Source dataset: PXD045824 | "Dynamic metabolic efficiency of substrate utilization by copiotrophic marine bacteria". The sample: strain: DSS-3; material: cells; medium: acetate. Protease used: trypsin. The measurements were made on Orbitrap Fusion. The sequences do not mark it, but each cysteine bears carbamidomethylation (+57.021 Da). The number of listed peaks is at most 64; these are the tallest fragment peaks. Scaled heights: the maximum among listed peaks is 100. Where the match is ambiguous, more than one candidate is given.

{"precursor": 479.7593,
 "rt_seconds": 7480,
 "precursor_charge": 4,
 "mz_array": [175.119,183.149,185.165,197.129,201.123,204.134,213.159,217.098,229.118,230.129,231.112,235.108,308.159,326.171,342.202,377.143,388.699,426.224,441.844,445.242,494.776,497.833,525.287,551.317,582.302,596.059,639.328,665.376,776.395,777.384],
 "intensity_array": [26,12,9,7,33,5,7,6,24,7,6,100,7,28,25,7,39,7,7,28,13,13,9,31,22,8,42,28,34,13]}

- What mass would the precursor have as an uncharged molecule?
  Result 1915.008 Da; calc: (m/z − 1.00728) × 4.

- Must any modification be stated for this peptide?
  No modification to report.

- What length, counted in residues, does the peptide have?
  16 residues.

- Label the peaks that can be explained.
  - a2, 235.108
- y5, 639.328
- y6^2, 388.699
- y6, 776.395
- internal LD-28, 201.123
- y9^2, 551.317
- y11^2, 665.376
- y7^2, 445.242
- internal PLD, 326.171
- y1, 175.119
- internal LDI, 342.202
- internal LD, 229.118
- y8^2, 494.776
- internal LV-28, 185.165
- y4, 525.287
- internal LV, 213.159
- y3, 426.224
- b3, 377.143

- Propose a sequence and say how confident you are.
  DFNPLDILVLHNVNHR, 99%